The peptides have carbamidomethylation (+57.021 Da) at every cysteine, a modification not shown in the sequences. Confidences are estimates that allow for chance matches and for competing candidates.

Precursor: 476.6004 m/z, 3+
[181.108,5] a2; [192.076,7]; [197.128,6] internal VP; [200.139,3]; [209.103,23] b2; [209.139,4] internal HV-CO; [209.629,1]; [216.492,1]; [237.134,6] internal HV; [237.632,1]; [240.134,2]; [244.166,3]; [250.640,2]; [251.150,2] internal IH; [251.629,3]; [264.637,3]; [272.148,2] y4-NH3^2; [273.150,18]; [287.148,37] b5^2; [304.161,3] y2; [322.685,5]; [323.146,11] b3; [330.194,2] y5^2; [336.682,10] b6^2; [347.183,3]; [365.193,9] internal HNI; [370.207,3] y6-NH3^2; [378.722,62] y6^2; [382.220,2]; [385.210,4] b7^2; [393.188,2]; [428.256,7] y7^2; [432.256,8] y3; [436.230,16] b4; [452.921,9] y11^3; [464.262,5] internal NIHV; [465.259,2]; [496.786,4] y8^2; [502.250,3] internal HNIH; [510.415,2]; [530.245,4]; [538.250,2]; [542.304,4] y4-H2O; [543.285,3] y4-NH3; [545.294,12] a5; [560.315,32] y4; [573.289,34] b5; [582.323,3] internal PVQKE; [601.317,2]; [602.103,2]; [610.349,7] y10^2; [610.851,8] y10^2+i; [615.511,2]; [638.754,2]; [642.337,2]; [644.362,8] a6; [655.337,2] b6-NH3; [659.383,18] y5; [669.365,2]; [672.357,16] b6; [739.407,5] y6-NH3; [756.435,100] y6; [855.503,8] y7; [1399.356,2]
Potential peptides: {"AHNIHVPVQKER": "99%"}
Modified residues: none
Chemical formula: C62H102N22O17
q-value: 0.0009
Protein match: NADH dehydrogenase [ubiquinone] iron-sulfur protein 4, mitochondrial (CTHT_0039340, G0S3Y7)
Residues: 35-46
Organism: Chaetomium thermophilum
Observed mass: 1426.779 Da
Residues the ladder does not order: E11-R12

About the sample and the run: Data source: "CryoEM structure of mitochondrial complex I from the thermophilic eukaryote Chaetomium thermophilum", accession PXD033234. The biological material was derived from Thermochaetoides thermophila. Recorded for this sample: material: purified mitochondrial complex I. The sample was digested using trypsin. Data were collected with HCD fragmentation on Orbitrap Fusion Lumos.